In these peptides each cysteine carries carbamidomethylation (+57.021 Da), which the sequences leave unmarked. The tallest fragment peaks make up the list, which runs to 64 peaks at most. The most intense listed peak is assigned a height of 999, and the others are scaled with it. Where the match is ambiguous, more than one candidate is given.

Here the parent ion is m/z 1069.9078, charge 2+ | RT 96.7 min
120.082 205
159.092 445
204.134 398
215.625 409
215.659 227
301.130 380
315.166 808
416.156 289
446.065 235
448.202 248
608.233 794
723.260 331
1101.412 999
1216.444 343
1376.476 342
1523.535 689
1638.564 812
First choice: ISNWDFCDGSSFDCDEGK (very high, 99%)
PTMs: only the fixed ones | Bonds covered: 10 of 17 | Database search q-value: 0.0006 | Protein match: Uncharacterized protein (AWC38_SpisGene4534, A0A2B4SQ90) | Location: 196-213 | Residues the ladder does not order: I1-N3, G9-F12, D15-E16, G17-K18
Peak assignments:
mz,ion
204.134,y2 +GK
448.202,y4 +DE
608.233,y5 +C
723.260,y6 +D
1101.412,y10
1216.444,y11 +D
1376.476,y12 +C
1523.535,y13 +F
1638.564,y14 +D
315.166,b3 +ISN
301.130,internal NW
416.156,internal NWD
120.082,imm. F
159.092,imm. W

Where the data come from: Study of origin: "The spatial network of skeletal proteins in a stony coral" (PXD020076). Biological source: Stylophora pistillata. Experimental condition: material: skeleton (cleaned skeletal powder); treatment: BS3 cross-linking; extract: EDTA-soluble skeletal organic matrix. Proteins were proteolysed with trypsin. The mass spectrometer used for acquisition was Q Exactive HF.